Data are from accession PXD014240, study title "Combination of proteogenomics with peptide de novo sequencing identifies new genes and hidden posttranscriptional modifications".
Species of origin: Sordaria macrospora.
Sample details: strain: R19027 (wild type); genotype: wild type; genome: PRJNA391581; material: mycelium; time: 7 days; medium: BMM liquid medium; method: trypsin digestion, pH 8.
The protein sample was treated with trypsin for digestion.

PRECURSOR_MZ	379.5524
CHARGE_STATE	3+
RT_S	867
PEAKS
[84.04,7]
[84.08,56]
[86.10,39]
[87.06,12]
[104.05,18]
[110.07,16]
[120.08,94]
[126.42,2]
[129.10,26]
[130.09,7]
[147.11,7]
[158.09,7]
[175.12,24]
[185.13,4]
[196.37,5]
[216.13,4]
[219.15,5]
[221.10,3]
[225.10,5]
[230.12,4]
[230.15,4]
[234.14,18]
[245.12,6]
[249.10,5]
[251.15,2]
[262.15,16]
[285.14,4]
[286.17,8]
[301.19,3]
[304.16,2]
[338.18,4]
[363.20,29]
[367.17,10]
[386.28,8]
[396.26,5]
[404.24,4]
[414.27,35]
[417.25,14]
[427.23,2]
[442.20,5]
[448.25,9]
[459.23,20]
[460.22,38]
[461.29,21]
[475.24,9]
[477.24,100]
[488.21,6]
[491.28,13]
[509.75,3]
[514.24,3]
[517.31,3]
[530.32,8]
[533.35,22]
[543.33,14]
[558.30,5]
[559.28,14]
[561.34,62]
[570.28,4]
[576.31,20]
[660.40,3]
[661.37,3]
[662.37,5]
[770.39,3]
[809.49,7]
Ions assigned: 175.12 y1; 262.15 y2; 363.20 y3; 477.24 y4; 576.31 y5; 230.15 b2; 301.19 b3; 414.27 b4; 561.34 b5; 660.40 b6; 158.09 y1-17; 245.12 y2-17; 459.23 y4-18; 460.22 y4-17; 230.12 y4-18^2; 558.30 y5-18; 559.28 y5-17; 396.26 b4-18; 543.33 b5-18; 386.28 a4; 533.35 a5; 185.13 int AI; 286.17 int TAI; 84.08 imm K-17; 86.10 imm L/I; 87.06 imm N; 120.08 imm F
Rank 1: KTAIFVNTSR
Reliability: confident, 99%
Other possibilities: none
Molecular formula: C50H85N15O15; Theoretical neutral mass: 1135.6350 Da; Share of listed intensity explained: 71%; Backbone bonds with an ion: 8 of 9; From protein: D-3-phosphoglycerate dehydrogenase (SMACR_01573, A0A8S9A2F5); Species: Sordaria macrospora